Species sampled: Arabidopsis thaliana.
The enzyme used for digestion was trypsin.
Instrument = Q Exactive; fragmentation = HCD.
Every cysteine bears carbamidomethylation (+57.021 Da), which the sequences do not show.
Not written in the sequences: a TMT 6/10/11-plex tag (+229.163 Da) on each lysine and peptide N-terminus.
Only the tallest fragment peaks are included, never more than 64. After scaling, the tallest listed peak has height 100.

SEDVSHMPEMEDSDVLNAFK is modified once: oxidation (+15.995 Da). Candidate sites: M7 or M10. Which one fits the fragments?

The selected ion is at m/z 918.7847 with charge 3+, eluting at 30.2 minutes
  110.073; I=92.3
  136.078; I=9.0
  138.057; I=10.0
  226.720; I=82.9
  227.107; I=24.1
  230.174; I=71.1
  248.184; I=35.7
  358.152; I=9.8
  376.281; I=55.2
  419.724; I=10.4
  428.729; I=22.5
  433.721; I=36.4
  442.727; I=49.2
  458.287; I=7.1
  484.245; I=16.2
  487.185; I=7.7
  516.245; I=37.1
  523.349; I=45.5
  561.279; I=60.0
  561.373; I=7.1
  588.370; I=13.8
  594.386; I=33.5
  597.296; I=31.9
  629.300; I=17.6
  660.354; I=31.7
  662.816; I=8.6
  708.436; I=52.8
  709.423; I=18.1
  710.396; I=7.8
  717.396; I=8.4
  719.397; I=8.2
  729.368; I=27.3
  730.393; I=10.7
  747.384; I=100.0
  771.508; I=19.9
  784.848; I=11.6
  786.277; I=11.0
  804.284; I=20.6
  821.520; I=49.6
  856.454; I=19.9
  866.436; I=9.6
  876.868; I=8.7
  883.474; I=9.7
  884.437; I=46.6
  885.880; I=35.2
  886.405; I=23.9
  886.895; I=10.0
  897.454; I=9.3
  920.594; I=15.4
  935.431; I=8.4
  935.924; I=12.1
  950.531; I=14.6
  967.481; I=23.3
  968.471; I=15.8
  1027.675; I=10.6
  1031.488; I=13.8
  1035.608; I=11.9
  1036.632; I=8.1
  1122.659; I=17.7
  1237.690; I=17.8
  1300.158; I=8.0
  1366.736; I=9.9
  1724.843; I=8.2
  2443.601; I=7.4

b7++ at 516.245, b9++ at 629.300 and b7 at 1031.488 can be matched with the modification on M7, but not with it on M10. The position is M7, as in SEDVSHM[+15.9949]PEMEDSDVLNAFK.

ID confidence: almost certain, 99%
Matched peaks: 747.384 b5 | 110.073 immonium H | 230.174 intact tag | 561.279 b3 | 376.281 y1 | 708.436 y4 | 821.520 y5 | 442.727 b6++ | 884.437 b6 | 523.349 y2 | 516.245 b7++ | 433.721 b6-H2O++ | 594.386 y3 | 660.354 b4 | 729.368 b5-H2O | 227.107 PE internal | 967.481 b7-CH4SO | 856.454 a6 | 1237.690 y9 | 1122.659 y8 | 629.300 b9++ | 968.471 b7-CH4SO iso1 | 920.594 y6 | 1031.488 b7 | 1035.608 y7 | 1366.736 y10 | 358.152 PEM internal | 866.436 b6-H2O | 897.454 precursor-CH4SO+++ | 719.397 a5